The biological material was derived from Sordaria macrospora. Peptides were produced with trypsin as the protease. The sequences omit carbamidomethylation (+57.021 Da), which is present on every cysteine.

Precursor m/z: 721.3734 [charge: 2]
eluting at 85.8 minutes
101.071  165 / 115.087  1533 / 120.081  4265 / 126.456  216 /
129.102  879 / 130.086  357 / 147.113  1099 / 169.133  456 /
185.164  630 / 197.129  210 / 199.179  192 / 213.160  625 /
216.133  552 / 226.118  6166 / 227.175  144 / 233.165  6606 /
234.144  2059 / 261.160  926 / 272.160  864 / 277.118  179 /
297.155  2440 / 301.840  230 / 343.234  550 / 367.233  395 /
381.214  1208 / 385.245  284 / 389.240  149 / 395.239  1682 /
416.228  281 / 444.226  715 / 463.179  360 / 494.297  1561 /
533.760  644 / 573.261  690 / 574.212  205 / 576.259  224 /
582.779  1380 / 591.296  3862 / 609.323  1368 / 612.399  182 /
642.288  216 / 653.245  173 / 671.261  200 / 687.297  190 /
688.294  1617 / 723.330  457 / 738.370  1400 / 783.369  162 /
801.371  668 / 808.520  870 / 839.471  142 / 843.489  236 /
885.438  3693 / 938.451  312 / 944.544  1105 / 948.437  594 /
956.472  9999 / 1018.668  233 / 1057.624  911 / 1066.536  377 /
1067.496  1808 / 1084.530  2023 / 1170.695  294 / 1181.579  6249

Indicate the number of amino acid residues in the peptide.
It has 12 residues.

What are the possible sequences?
* FIPQAFEDLFSK (prob. 99%)

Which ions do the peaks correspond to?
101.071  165 imm Q / 115.087  1533 none / 120.081  4265 imm F / 126.456  216 none /
129.102  879 y1-H2O / 130.086  357 y1-NH3 / 147.113  1099 y1 / 169.133  456 none /
185.164  630 none / 197.129  210 none / 199.179  192 none / 213.160  625 none /
216.133  552 y2-H2O / 226.118  6166 int PQ / 227.175  144 none / 233.165  6606 a2 /
234.144  2059 y2 / 261.160  926 b2 / 272.160  864 none / 277.118  179 int FE /
297.155  2440 int PQA / 301.840  230 none / 343.234  550 none / 367.233  395 none /
381.214  1208 y3 / 385.245  284 none / 389.240  149 none / 395.239  1682 none /
416.228  281 none / 444.226  715 int PQAF / 463.179  360 int AFED / 494.297  1561 y4 /
533.760  644 y9-H2O++ / 573.261  690 none / 574.212  205 none / 576.259  224 none /
582.779  1380 y10-NH3++ / 591.296  3862 y10++ / 609.323  1368 y5 / 612.399  182 none /
642.288  216 none / 653.245  173 none / 671.261  200 none / 687.297  190 none /
688.294  1617 int PQAFED / 723.330  457 none / 738.370  1400 y6 / 783.369  162 none /
801.371  668 none / 808.520  870 none / 839.471  142 none / 843.489  236 none /
885.438  3693 y7 / 938.451  312 y8-H2O / 944.544  1105 none / 948.437  594 b8 /
956.472  9999 y8 / 1018.668  233 none / 1057.624  911 none / 1066.536  377 none /
1067.496  1808 y9-NH3 / 1084.530  2023 y9 / 1170.695  294 none / 1181.579  6249 y10
Likely interfering peptide: SAILLTLNNLLEK, charge 2, m/z 721.44; its peaks: b3 272.160, b4 385.245, y3 389.240, y7 843.489, y8 944.544, y9 1057.624